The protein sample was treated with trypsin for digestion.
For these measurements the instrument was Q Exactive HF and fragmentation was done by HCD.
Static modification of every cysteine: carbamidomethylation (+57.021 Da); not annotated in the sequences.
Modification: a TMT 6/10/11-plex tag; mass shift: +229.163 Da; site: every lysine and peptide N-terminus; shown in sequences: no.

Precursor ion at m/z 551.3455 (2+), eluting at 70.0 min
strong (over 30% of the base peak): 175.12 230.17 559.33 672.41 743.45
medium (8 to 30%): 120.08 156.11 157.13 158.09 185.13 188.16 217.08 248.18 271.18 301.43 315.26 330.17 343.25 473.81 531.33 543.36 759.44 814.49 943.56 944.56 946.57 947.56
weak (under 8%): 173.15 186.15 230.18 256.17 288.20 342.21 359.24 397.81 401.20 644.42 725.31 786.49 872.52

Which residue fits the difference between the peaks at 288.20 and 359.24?
Measured gap 71.04 versus residue mass 71.04: a match to alanine (A).

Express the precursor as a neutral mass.
1100.676 Da. Working: subtract the proton mass 1.00728 from the m/z, then multiply by 2.

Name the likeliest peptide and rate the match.
ISELAALR
Match probability: 99%
Other contenders: none

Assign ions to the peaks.
175.12	y1
230.17	tag ion
743.45	b5
672.41	b4
559.33	b3
158.09	y1-NH3
814.49	b6
759.44	y7
315.26	a1
343.25	b1
330.17	internal-SEL
543.36	y5
271.18	y2-NH3
531.33	a3
185.13	internal-LA
217.08	internal-SE
157.13	internal-LA-CO
401.20	internal-SELA
342.21	y3-NH3
256.17	internal-LAA
644.42	a4
359.24	y3
786.49	a6
288.20	y2

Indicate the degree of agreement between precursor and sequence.
Calculation gives m/z 551.3451, hence an error of +0.7 ppm.

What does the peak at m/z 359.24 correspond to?
Peak at m/z 359.24, assigned y3: the last 3 residues (ALR), charge 1+.

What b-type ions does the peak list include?
b1, b3, b4, b5 and b6.